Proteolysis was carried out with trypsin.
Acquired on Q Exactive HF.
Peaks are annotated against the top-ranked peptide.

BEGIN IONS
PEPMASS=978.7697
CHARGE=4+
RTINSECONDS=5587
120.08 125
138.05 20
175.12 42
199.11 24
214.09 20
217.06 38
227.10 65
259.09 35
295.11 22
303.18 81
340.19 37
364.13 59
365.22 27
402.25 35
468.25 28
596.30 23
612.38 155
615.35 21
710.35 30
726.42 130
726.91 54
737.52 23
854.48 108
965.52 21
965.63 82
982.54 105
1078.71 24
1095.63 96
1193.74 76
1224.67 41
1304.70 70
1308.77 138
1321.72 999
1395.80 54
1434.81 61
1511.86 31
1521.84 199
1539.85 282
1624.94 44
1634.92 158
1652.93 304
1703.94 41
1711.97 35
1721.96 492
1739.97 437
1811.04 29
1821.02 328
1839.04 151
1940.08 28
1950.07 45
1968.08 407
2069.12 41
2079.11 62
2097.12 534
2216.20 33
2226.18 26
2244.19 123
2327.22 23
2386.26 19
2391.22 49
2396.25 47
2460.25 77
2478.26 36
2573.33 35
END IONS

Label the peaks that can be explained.
120.08 F immonium; 175.12 y1+; 199.11 int PE-CO; 227.10 int PE; 259.09 int EE; 295.11 int FM[Oxidation]; 303.18 y2+; 340.19 int LPE; 402.25 y3+; 468.25 int PELQ; 596.30 int PELQQ; 612.38 y5+; 710.35 int PELQQN; 726.42 y6+; 726.91 b8++; 737.52 b1+; 854.48 y7+; 965.52 y8-NH3+; 965.63 b3+; 982.54 y8+; 1078.71 b4+; 1095.63 y9+; 1193.74 b5+; 1224.67 y10+; 1304.70 y11-NH3+; 1308.77 b6+; 1321.72 y11+; 1395.80 b7+; 1434.81 y12+; 1511.86 a9+; 1521.84 y13+; 1539.85 b9+; 1624.94 a10+; 1634.92 b10-H2O+; 1652.93 b10+; 1711.97 a11+; 1721.96 b11-H2O+; 1739.97 b11+; 1811.04 a12+; 1821.02 b12-H2O+; 1839.04 b12+; 1940.08 a13+; 1950.07 b13-H2O+; 1968.08 b13+; 2069.12 a14+; 2079.11 b14-H2O+; 2097.12 b14+; 2216.20 a15+; 2226.18 b15-H2O+; 2244.19 b15+; 2327.22 b16-CH4SO+; 2391.22 b16+; 2396.25 y21-CH4SO+; 2460.25 y21+; 2478.26 b17+; 2573.33 b18-H2O+

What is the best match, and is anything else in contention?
{"[TMTpro]-K[TMTpro]LDLDN[Deamidated]SGSLSVEEFM[Oxidation]SLPELQQNPLVQR": 0.99}

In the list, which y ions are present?
y1, y2, y3, y5, y6, y7, y8, y9, y10, y11, y12, y13 and y21.